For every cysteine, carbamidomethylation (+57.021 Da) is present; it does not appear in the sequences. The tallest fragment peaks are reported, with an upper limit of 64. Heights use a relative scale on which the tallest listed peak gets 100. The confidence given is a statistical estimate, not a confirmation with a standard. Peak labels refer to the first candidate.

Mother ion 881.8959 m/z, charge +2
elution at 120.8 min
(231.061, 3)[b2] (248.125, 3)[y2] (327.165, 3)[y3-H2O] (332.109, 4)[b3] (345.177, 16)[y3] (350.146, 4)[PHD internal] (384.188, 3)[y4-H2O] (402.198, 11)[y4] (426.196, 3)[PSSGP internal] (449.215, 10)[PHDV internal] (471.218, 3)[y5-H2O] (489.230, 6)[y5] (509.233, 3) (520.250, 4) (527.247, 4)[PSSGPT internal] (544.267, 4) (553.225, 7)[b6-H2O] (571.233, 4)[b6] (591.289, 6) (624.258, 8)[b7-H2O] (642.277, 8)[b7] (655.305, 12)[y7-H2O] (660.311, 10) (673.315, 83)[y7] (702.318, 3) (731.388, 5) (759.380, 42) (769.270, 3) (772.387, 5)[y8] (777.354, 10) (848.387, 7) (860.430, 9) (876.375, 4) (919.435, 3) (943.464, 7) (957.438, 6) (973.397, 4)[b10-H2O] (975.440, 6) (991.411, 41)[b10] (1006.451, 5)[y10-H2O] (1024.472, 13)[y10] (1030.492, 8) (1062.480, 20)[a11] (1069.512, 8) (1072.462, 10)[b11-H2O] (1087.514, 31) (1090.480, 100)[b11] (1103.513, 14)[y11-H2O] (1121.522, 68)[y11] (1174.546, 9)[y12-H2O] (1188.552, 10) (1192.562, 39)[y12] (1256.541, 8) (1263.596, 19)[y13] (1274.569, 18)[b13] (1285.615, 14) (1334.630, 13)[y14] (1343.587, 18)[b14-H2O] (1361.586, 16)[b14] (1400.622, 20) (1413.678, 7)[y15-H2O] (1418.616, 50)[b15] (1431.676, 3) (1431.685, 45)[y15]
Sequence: DDTPAAAPHDVPSSGPTQ (99%)
Molecular formula: C73H111N21O30; Monoisotopic mass: 1761.7806 Da; Error: -1.9 ppm; Protein match: Uncharacterized protein (LOC112287689, A0A2K1JXX8); Position in protein: 853-870; Species: Physcomitrium patens; Residues the ladder does not order: H9-D10, P12-S13, T17-Q18

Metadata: Sample organism: Physcomitrium patens. Digest: trypsin. These spectra were measured on LTQ Orbitrap Velos.